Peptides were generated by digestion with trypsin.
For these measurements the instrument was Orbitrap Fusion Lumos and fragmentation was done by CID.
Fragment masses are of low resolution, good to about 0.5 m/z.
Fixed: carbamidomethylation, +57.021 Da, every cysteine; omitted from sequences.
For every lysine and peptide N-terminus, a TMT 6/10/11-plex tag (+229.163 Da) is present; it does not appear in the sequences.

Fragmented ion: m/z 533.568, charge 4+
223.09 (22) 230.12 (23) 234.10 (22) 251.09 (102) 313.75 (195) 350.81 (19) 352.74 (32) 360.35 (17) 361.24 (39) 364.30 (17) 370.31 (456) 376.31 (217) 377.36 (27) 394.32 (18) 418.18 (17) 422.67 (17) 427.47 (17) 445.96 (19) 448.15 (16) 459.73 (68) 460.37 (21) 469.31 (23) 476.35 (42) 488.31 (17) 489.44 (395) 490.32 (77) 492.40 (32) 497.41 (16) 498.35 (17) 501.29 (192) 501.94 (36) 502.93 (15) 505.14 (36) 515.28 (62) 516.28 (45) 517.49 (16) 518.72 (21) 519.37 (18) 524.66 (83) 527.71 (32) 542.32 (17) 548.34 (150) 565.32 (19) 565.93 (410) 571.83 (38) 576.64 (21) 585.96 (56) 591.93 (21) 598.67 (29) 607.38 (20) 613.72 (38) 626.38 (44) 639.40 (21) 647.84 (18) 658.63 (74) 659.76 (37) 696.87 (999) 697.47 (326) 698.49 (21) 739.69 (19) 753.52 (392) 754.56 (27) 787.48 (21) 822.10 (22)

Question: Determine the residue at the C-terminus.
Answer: K, lysine.

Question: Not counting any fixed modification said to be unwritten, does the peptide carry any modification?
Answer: Negative.

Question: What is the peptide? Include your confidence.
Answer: KISMPDFDLHLK
ID confidence: 0.99
Alternative assignments: nothing close

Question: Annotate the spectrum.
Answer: y3++ 313.75; y4++ 370.31; y1 376.31; y1 13C 377.36; y2 489.44; y2 13C 490.32; y6++ 501.29; b10+++ 548.34; b6++ 565.93; y3 626.38; b7++ 639.40; b8++ 696.87; b9++ 753.52; b3 787.48; b10++ 822.10

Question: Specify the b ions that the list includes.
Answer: b3, b6, b7, b8, b9 and b10.

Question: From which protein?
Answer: Neuroblast differentiation-associated protein AHNAK (AHNAK, Q09666), residues 2578 to 2589.

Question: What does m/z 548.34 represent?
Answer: m/z 548.34 represents b10+++, namely the first 10 residues (KISMPDFDLH), charge 3+.